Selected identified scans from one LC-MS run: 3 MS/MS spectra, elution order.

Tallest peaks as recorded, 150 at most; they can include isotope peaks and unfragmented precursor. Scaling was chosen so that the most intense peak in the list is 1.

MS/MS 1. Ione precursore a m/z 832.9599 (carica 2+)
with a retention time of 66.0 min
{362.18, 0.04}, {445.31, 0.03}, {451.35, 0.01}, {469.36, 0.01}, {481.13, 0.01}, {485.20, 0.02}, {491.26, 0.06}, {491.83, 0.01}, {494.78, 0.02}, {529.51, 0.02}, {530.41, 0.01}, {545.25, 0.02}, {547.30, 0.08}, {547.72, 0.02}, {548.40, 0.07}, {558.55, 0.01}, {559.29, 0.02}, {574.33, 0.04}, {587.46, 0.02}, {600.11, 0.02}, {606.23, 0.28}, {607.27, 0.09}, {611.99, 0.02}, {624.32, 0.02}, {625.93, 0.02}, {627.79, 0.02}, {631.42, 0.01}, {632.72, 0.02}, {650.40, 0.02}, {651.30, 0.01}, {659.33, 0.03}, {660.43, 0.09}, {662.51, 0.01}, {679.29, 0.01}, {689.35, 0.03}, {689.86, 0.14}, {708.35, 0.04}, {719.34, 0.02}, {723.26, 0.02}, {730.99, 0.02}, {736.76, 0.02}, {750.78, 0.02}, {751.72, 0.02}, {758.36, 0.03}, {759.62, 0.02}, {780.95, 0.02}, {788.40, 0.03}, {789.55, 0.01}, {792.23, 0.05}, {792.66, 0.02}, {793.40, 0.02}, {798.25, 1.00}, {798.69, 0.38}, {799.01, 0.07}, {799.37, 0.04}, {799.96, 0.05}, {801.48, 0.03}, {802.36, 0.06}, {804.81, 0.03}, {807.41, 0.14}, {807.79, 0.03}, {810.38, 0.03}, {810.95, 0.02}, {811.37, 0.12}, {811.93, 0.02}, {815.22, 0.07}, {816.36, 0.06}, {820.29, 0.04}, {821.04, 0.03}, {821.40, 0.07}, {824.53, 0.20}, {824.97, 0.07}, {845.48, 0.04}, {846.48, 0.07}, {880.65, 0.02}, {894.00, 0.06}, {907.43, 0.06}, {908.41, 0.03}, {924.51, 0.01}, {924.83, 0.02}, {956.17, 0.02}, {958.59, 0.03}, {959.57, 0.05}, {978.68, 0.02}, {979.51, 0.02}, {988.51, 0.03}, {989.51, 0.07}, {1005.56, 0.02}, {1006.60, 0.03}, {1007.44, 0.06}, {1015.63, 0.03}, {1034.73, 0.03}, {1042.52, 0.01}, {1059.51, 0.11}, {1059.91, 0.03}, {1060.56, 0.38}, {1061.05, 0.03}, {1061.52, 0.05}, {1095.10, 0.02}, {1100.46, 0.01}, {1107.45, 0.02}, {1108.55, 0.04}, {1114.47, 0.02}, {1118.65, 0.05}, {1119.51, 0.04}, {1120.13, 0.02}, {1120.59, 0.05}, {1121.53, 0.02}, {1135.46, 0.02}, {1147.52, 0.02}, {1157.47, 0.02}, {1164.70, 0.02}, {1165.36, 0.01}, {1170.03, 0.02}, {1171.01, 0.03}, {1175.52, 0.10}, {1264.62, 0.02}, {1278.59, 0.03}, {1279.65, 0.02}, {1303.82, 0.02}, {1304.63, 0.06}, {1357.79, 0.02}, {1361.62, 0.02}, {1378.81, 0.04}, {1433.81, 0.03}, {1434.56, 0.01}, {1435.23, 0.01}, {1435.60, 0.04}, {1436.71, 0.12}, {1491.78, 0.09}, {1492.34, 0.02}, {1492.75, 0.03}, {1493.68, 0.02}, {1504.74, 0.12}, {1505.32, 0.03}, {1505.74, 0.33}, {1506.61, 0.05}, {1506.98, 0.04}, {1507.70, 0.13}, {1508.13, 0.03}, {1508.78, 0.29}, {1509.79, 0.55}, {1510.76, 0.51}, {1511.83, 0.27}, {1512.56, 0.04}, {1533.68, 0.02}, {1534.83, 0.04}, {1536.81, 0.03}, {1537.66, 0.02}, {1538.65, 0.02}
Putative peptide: [TMTpro]-GEDTISVTGNVLR [0.90]
Share of listed intensity explained: 11%
From protein: Isocitrate dehydrogenase [NADP] (KY5_1371c, A0A291Q3V9)
Protein positions: 533-545
Observed mass: 1663.905 Da
What each peak is:
ion	m/z
b1	362.18
b2	491.26
b3	606.23
b3 isotope	607.27
y6	659.33
b4-H2O	689.35
y7	758.36
b5-H2O	802.36
b5	820.29
y8	845.48
b6	907.43
b6 isotope	908.41
y9	958.59
b7-H2O	988.51
b7	1006.60
y10	1059.51
b10	1278.59
b10 isotope	1279.65

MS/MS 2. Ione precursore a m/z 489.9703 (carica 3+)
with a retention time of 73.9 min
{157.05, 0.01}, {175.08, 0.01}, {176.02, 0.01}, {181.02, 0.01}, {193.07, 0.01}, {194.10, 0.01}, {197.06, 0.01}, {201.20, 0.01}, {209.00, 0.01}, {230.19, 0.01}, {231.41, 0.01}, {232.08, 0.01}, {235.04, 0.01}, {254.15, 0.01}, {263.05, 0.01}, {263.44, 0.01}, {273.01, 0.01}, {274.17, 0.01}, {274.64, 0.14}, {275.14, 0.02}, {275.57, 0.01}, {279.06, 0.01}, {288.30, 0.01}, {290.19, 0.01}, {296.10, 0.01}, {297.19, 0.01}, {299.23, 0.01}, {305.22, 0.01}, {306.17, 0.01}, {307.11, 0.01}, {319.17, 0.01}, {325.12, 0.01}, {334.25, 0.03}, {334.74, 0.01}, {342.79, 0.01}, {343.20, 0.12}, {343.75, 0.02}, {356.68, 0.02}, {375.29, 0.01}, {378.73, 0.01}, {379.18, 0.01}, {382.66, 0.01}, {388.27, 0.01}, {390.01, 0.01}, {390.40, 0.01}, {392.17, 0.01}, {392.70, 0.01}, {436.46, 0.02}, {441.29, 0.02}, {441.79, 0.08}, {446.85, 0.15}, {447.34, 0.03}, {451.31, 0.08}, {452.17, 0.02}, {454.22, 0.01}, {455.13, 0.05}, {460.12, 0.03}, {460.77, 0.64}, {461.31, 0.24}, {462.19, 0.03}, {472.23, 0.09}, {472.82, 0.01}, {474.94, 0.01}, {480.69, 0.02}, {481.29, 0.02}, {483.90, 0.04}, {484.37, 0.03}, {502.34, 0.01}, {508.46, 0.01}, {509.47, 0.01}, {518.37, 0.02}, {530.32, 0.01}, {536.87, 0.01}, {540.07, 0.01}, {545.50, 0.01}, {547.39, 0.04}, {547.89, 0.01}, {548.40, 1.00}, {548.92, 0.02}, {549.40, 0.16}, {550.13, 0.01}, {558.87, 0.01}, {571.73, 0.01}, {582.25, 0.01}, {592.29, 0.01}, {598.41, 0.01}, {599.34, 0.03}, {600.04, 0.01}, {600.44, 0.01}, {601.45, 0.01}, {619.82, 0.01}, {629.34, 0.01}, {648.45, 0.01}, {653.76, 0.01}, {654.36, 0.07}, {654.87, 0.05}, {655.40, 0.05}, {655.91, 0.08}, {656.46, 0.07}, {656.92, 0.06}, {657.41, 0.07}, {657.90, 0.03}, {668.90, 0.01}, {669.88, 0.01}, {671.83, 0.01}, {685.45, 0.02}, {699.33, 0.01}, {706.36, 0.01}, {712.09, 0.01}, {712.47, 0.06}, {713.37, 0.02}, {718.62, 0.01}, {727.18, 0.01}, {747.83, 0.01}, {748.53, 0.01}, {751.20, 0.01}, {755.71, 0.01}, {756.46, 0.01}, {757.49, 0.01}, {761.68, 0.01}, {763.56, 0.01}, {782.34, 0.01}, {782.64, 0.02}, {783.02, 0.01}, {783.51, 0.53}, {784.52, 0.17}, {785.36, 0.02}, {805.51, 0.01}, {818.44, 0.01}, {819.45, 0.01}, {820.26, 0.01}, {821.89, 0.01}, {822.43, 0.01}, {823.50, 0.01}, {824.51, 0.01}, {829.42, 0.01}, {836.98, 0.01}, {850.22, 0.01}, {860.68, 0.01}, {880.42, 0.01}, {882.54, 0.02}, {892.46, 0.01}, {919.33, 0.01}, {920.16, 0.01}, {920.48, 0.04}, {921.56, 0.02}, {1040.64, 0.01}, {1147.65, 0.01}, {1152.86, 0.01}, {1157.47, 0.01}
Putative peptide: [TMTpro]-FFLAHPK[TMTpro] [0.99]
Share of listed intensity explained: 56%
From protein: cAMP-binding proteins-catabolite gene activator and regulatory subunit of cAMP-dependent protein kinase (KY5_0683, A0A291Q1T7)
Protein positions: 342-348
Observed mass: 1466.889 Da
What each peak is:
ion	m/z
y2++	274.64
y3++	343.20
y1	451.31
y1 isotope	452.17
b5++	460.77
y2	548.40
b2	599.34
y3	685.45
b3	712.47
b3 isotope	713.37
b4	783.51
b4 isotope	784.52
b5	920.48
b5 isotope	921.56

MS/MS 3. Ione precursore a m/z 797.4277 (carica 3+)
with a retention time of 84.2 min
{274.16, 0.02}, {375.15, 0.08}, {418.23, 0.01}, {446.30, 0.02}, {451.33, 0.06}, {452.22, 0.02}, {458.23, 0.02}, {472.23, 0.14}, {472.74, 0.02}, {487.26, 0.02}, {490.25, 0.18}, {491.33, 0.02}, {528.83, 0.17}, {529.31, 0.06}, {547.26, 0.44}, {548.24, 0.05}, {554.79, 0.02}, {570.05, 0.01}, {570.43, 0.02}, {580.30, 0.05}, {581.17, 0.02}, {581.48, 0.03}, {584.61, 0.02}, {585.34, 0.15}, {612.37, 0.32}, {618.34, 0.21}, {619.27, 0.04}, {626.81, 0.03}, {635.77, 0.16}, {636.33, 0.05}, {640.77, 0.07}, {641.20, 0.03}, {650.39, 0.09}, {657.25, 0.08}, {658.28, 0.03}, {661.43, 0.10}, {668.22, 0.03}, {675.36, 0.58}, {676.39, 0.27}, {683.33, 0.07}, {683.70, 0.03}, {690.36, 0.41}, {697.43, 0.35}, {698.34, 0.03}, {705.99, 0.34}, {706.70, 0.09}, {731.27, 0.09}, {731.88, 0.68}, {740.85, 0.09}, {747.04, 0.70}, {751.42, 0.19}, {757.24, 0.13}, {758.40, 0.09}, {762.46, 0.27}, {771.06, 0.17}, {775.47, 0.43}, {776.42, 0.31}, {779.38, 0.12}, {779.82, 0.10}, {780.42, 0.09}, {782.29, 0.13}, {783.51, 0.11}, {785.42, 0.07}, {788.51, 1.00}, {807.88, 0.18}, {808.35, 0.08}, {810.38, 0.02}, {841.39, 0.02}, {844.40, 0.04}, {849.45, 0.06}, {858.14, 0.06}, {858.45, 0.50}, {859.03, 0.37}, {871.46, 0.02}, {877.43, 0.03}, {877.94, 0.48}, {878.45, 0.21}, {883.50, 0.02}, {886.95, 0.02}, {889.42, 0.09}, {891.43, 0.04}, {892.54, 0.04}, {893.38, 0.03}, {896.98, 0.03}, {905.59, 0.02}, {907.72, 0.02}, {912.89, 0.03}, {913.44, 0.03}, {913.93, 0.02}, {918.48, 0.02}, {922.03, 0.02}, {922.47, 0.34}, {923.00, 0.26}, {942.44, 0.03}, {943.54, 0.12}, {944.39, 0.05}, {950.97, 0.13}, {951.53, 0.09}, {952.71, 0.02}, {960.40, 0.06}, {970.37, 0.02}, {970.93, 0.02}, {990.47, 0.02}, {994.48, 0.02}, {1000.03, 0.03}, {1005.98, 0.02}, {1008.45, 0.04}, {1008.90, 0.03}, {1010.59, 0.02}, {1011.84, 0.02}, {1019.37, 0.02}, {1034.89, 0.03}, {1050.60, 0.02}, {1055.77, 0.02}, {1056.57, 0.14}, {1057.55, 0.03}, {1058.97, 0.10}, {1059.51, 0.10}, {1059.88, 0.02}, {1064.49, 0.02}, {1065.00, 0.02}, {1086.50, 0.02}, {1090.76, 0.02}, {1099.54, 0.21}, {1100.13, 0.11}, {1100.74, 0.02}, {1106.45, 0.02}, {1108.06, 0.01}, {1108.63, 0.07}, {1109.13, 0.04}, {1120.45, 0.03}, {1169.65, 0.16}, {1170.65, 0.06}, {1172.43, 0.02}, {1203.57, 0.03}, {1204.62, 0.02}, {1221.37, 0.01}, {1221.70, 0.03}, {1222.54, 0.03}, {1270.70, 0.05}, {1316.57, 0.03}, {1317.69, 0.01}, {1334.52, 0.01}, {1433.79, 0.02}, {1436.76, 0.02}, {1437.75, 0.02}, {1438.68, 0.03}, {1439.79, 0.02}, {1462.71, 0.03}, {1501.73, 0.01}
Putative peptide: [TMTpro]-PVNDNVIITC[Carbamidomethyl]ALTGAGDTVR [0.99]
Share of listed intensity explained: 37%
From protein: NADPH:quinone reductase (KY5_7001, A0A291QJW8)
Protein positions: 2-21
Observed mass: 2389.261 Da
What each peak is:
ion	m/z
y2	274.16
y3	375.15
y4	490.25
y4 isotope	491.33
b7++	528.83
y5-H2O	529.31
y5	547.26
y5 isotope	548.24
b8++	585.34
y6	618.34
y6 isotope	619.27
y7	675.36
y7 isotope	676.39
b11++	751.42
y8	776.42
b12++	807.88
b5	844.40
b13++	858.45
y9-H2O	871.46
b14-H2O++	877.94
b14++	886.95
y9	889.42
b15++	922.47
b6	943.54
b6 isotope	944.39
b16++	950.97
b7	1056.57
b7 isotope	1057.55
b18++	1058.97
b19-H2O++	1099.54
b19++	1108.63
b8	1169.65
b8 isotope	1170.65
y12-H2O	1203.57
y12-H2O isotope	1204.62
y12	1221.70
b9	1270.70

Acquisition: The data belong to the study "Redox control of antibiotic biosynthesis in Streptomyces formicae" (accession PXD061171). The sample derives from Streptomyces formicae. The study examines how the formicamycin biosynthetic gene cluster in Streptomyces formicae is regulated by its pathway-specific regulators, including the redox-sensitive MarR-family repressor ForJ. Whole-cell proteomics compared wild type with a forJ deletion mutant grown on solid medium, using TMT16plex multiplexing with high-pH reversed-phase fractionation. Sample conditions: material: whole-cell biomass; medium: SFM agar; time: 5 days growth. The peptides come from proteins digested with trypsin. Precursors were fragmented using CID; instrument: Orbitrap Eclipse. Expect fragment mass errors of up to 0.5 m/z.